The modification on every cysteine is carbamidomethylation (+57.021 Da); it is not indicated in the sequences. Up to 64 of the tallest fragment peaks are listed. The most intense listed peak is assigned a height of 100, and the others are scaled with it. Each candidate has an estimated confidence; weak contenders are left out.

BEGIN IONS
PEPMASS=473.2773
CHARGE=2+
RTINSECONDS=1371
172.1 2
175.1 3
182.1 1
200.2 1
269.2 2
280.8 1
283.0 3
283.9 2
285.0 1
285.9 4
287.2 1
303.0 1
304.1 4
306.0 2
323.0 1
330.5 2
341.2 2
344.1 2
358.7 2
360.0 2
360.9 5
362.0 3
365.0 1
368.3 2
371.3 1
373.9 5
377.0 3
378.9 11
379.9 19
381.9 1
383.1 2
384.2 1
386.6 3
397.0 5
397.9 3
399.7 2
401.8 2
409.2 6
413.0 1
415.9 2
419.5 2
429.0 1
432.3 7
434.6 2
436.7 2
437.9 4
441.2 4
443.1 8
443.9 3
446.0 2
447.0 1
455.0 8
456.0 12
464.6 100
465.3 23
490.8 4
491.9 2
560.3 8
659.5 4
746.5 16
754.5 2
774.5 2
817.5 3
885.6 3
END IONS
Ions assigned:
* 172.1 = a2+
* 175.1 = y1+
* 304.1 = y2+
* 373.9 = y6++
* 432.3 = y3+
* 464.6 = prec-H2O++
* 560.3 = y4+
* 659.5 = y5+
* 746.5 = y6+
* 817.5 = y7+
Assignment: QASVKKER
Confidence in the match: 0.99
Next best: none
Theoretical neutral mass: 944.5403 Da | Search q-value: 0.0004 | Protein: Diacylglycerol kinase (DGKB, A0A6J0SQL9) | Residues: 390-397 | Neutral mass: 944.540 Da

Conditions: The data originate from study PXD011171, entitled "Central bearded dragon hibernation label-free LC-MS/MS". Species sampled: Pogona vitticeps. Peptides were produced with trypsin as the protease. MS instrument: Orbitrap Fusion Lumos. The fragment scans are low resolution (about ±0.5 m/z).